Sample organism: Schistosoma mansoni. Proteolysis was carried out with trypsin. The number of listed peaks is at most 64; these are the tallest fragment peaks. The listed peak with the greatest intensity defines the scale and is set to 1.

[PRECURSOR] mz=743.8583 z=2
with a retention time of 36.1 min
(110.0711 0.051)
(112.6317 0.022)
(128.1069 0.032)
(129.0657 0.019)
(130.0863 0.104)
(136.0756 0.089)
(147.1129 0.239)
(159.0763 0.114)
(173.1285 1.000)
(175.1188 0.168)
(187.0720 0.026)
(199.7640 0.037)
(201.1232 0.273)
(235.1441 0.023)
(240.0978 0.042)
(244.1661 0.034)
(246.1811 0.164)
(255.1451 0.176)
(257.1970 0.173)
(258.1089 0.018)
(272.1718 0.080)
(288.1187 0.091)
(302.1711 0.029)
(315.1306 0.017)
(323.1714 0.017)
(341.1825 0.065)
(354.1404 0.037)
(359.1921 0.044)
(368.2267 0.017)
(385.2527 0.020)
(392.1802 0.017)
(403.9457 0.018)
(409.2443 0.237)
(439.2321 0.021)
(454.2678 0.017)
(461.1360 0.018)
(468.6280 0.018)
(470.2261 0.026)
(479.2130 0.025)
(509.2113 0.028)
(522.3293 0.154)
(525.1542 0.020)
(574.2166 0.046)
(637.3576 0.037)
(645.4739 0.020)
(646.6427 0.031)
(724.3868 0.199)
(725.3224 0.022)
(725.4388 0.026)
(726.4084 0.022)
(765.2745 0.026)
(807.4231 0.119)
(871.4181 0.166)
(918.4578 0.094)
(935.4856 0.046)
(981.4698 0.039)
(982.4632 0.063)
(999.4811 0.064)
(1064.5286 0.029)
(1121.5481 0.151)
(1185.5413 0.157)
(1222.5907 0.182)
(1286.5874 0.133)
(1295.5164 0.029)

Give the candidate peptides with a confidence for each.
SITGEQM(+15.99)SDIYVK, very strong

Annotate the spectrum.
173.1285 a2, 201.1232 b2, 147.1129 y1, 409.2443 y3, 724.3868 y6, 1222.5907 y11-CH4SO, 871.4181 y7, 246.1811 y2, 1185.5413 y10, 522.3293 y4, 1121.5481 y10-CH4SO, 1286.5874 y11, 807.4231 y7-CH4SO, 159.0763 internal-TG, 130.0863 y1-NH3, 288.1187 internal-TGE, 136.0756 Y immonium, 341.1825 b4-H2O, 999.4811 y8, 982.4632 y8-NH3, 935.4856 y8-CH4SO, 359.1921 b4, 240.0978 internal-EQ-H2O, 981.4698 y8-H2O, 637.3576 y5, 1064.5286 y9-CH4SO, 302.1711 b3, 187.0720 internal-GE, 470.2261 b5-H2O, 479.2130 internal-SDIY, 258.1089 internal-EQ, 315.1306 internal-GEQ, 392.1802 internal-DIY

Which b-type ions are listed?
b2, b3 and b4.

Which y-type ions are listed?
y1, y2, y3, y4, y5, y6, y7, y8, y10 and y11.